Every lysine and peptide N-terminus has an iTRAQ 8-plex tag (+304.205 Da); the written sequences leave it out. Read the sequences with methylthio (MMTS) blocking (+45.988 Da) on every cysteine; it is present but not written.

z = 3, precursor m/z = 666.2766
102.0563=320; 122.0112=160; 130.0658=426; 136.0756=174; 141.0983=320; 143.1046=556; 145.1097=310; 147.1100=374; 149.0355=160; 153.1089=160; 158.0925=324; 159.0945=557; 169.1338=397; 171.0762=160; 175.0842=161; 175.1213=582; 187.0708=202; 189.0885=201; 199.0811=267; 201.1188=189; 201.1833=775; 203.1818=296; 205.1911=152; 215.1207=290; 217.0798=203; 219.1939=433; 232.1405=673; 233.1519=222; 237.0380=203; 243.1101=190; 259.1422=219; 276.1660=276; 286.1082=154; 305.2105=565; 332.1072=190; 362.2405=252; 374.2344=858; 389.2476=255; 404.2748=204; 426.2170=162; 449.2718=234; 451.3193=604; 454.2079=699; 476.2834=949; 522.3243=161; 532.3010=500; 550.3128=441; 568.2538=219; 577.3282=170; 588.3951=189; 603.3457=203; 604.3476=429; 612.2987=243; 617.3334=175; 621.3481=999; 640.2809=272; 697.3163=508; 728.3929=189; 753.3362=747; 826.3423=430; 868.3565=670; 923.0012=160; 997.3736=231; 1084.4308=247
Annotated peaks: 175.1213 = y_1, 276.1660 = y_2, 389.2476 = y_3, 476.2834 = y_4, 604.3476 = y_5, 753.3362 = y_6, 868.3565 = y_7, 1084.4308 = y_9, 454.2079 = b_1, 640.2809 = b_2, 697.3163 = b_3, 826.3423 = b_4, 158.0925 = y_1-NH3, 259.1422 = y_2-NH3, 426.2170 = a_1, 612.2987 = a_2, 332.1072 = SED internal, 159.0945 = imm(W), 305.2105 = intact tag
Candidate: CWGESSEDCQSLTR
Confidence: firm, 99%
Next best: none in contention
Molecular formula: C72[13C]7H125N22[15N]O29S4
Calculated mass: 1995.8102 Da
Residues whose order the peaks leave open: S6-E7

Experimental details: Biological source: Homo sapiens. Digestion enzyme: trypsin. The measurements were made on TripleTOF 5600.